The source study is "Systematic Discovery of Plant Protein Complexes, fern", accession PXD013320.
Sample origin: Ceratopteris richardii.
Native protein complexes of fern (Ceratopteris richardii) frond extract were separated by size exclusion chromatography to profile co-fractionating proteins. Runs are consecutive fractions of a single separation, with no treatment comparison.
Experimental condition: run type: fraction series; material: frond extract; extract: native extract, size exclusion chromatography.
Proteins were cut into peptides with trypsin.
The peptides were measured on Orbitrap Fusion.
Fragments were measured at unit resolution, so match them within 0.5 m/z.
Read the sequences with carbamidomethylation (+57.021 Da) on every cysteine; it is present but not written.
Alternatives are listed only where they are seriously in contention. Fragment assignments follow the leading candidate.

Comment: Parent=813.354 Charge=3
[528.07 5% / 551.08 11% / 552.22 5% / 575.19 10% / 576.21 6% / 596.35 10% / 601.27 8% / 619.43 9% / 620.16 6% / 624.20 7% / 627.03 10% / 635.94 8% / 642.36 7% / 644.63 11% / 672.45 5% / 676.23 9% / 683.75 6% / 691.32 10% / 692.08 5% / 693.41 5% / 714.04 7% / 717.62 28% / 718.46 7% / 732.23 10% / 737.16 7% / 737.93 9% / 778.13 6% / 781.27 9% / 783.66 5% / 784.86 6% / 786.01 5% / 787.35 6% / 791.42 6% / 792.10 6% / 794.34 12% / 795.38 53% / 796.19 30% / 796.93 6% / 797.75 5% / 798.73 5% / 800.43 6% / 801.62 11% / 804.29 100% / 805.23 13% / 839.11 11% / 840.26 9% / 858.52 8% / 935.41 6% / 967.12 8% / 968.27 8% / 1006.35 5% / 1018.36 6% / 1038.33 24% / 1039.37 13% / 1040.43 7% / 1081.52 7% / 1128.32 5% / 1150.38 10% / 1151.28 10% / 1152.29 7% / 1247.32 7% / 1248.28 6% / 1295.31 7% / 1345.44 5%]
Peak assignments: 1150.38 [y9], 619.43 [y10++], 551.08 [b5], 601.27 [b11++], 644.63 [b12++], 693.41 [b13++], 804.29 [b8-H2O], 794.34 [a8], 552.22 [b5 13C], 805.23 [b8-H2O 13C]
Assignment: DHNALPSSSYESPEYNGWQEK (probable, 90%)
Cleavages seen: 4 of 20
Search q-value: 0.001
From protein: indole-3-glycerol-phosphate synthase (KP509_04G019000, A0A8T2UYH4)
Protein positions: 78-98
Neutral mass: 2437.040 Da
Residues the ladder does not order: D1-L5, P6-E11, E14-K21